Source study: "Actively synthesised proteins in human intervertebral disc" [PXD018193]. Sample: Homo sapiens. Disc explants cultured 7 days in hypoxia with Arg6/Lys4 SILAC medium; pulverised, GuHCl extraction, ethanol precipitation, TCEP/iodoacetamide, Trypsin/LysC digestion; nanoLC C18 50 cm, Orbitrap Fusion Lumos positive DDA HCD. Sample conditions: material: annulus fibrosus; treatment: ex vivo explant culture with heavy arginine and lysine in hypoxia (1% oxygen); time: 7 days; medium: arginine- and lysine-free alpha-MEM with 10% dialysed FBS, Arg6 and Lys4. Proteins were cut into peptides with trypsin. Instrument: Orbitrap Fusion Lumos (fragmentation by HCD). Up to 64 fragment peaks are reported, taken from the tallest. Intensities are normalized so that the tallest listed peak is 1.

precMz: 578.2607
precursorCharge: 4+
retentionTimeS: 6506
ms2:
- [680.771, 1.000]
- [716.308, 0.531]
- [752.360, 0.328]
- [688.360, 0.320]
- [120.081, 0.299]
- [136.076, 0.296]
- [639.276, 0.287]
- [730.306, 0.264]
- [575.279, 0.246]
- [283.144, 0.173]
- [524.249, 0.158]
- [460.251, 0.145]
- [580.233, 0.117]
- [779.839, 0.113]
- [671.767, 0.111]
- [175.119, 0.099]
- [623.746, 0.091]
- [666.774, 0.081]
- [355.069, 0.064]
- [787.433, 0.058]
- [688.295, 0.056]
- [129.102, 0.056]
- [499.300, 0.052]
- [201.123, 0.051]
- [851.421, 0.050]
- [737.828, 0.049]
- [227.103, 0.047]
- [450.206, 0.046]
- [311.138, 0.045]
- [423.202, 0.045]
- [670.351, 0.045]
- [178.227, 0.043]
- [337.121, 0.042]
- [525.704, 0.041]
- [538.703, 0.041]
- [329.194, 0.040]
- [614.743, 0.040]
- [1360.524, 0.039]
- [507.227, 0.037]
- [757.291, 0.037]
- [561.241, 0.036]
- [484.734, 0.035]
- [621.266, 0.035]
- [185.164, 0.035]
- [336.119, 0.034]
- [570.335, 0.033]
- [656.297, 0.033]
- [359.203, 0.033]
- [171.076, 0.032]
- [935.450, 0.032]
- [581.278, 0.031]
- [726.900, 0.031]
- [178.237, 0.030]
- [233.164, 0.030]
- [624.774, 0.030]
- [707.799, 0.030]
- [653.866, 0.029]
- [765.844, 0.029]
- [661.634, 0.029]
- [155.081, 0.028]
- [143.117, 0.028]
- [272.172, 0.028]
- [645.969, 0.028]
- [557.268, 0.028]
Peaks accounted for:
120.081 imm F
136.076 imm Y
175.119 y1
283.144 a2
311.138 b2
359.203 y3-CH4SO
423.202 y3
460.251 y4-CH4SO
507.227 y4-NH3
524.249 y4
575.279 y5-CH4SO
621.266 y5-H2O
639.276 y5
656.297 y12-CH4SO^2
688.295 y12^2
688.360 y6-CH4SO
737.828 y13^2
752.360 y6
787.433 y7-CH4SO
851.421 y7
935.450 b8
1360.524 b12
Match: FYEGPELVADSNVVLDTTM[Oxidation]R with a calcium ion in place of two protons (+37.947 Da); the site is not settled
Confidence in the match: 90%
Competing matches: none in contention
Protein: Cartilage oligomeric matrix protein (COMP, P49747); Position in protein: 699-718; Organism: Homo sapiens